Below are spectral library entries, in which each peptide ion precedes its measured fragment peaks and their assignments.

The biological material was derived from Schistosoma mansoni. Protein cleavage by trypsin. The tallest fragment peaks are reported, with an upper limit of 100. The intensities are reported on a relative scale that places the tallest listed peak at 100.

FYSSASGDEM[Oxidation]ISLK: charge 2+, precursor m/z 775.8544
110.07 33
120.08 76 imm. F
129.10 40 y1-H2O
130.09 16 y1-NH3
136.08 100 imm. Y
143.12 8
147.11 25 y1
157.06 8
159.08 7
159.09 6
171.11 15
173.13 27
175.12 38
183.15 6
185.16 7
187.14 8
197.13 9
201.12 19
213.16 8
215.14 9
228.10 10
234.14 8
237.12 13
244.09 5
251.10 11
257.12 6
260.20 10 y2
261.12 5
267.11 4
277.09 4
283.14 85 a2
288.20 29
300.16 7
307.14 7
309.16 5
311.14 22 b2
311.17 3
315.13 3
315.18 8
316.15 5
320.12 2
347.23 19 y3
348.16 3 int. M[Oxidation]IS
373.15 14
392.11 2 int. DEM[Oxidation]
397.28 6
398.17 4 b3
404.20 13
460.31 8 y4
469.27 2
483.24 5
501.25 78
542.25 3
543.35 5 y5-CH4SO
560.27 8
607.35 4 y5
664.32 5
672.39 5
709.28 3
712.31 3
721.34 9
724.34 2
725.33 2
735.38 4
736.40 9 y6
743.86 2
834.41 6
843.40 2
844.44 15 y8-CH4SO
846.44 6
887.48 3
908.45 10 y8
917.39 5
926.52 3
928.42 3
931.47 22 y9-CH4SO
935.49 7
943.47 2
944.46 4
976.49 3
977.48 6 y9-H2O
978.47 3
995.47 26 y9
1002.51 8 y10-CH4SO
1003.53 2
1009.46 7
1030.49 3
1048.50 3 y10-H2O
1060.49 2
1066.51 3 y10
1089.54 11 y11-CH4SO
1094.50 3
1150.54 5
1158.55 3
1176.58 35 y12-CH4SO
1192.61 3
1229.61 3
1237.59 3
1240.57 14 y12
1340.63 3
Confidence in the match: firm

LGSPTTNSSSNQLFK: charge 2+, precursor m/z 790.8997
110.07 4
120.08 12 imm. F
129.10 17 y1-H2O
130.09 11 y1-NH3
136.08 3
143.12 3 a2
145.06 3 int. GS
147.11 18 y1
167.08 3 int. SP-H2O
171.11 37 b2
175.12 20
181.10 11 int. PT-H2O
185.09 10 int. SP
199.11 14 int. PT
201.12 5
202.08 3 int. NS
203.10 2 int. TT
213.12 3
216.10 3 int. TN
224.10 5
240.13 6 b3-H2O
250.12 3
258.14 12 b3
264.13 5
268.13 6 int. SPT-H2O
271.18 6
276.17 4 y2-H2O
282.14 12 int. PTT-H2O
284.17 4
286.14 3 int. SPT
288.20 100
294.18 30 y2
300.16 3 int. PTT
302.18 5
306.14 3
313.12 2
313.19 7
315.18 4
325.15 3
330.14 4 int. SNQ
351.17 4
369.18 4
372.09 4
386.21 3
407.26 12 y3
414.20 5 int. PTTN
417.17 4 int. SSNQ
426.20 3
429.27 2
443.22 3 int. SNQL
485.21 5
485.29 3
487.11 4
501.23 4 int. PTTNS
502.30 11
504.19 3
517.32 2 y4-H2O
518.30 6 y4-NH3
535.32 6 y4
600.27 3
617.33 6
618.24 3
632.33 3
649.37 8 y5
671.33 25 b7
696.83 2 y13-H2O^2
711.38 4
714.31 3
731.33 2
736.40 16 y6
742.34 3
746.31 5
772.30 6
774.31 10
815.36 4
823.43 25 y7
850.44 3
893.44 2 y8-NH3
900.37 3
910.46 38 y8
917.39 8
933.42 2
947.50 23
1007.48 9 y9-NH3
1013.45 3
1024.51 39 y9
1030.48 3
1107.55 5 y10-H2O
1108.53 9 y10-NH3
1125.55 40 y10
1191.57 9
1208.59 4 y11-H2O
1226.60 28 y11
1236.59 7
1287.63 6
1305.64 7 y12-H2O
1306.63 7 y12-NH3
1323.65 31 y12
1356.65 4
1375.65 3
Confidence in the match: firm